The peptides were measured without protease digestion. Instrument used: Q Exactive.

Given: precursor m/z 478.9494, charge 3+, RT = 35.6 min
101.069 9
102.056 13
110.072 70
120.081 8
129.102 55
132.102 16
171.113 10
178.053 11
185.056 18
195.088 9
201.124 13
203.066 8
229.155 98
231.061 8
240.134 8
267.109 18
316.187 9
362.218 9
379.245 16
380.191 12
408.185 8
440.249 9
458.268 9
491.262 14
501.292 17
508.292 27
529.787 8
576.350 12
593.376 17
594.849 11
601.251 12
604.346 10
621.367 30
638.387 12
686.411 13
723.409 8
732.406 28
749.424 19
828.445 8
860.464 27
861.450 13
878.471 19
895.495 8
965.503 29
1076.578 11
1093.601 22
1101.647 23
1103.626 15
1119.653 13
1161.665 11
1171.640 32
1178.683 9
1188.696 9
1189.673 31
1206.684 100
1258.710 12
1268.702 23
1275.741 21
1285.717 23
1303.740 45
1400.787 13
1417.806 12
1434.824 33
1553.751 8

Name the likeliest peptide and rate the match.
KLHELQEKLSPL
Est. probability: 99%

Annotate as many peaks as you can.
101.069 -> Q immonium, 102.056 -> E immonium, 110.072 -> H immonium, 132.102 -> y1, 201.124 -> int. LS, 229.155 -> y2, 267.109 -> int. HE, 316.187 -> y3, 362.218 -> b3-NH3, 379.245 -> b3, 380.191 -> int. LHE, 491.262 -> b4-NH3, 508.292 -> b4, 593.376 -> a5, 604.346 -> b5-NH3, 621.367 -> b5, 686.411 -> y6, 732.406 -> b6-NH3, 749.424 -> b6, 860.464 -> b7-H2O, 861.450 -> b7-NH3, 878.471 -> b7, 1101.647 -> b9-H2O, 1119.653 -> b9, 1178.683 -> a10, 1206.684 -> b10, 1275.741 -> a11, 1285.717 -> b11-H2O, 1303.740 -> b11, 1434.824 -> precursor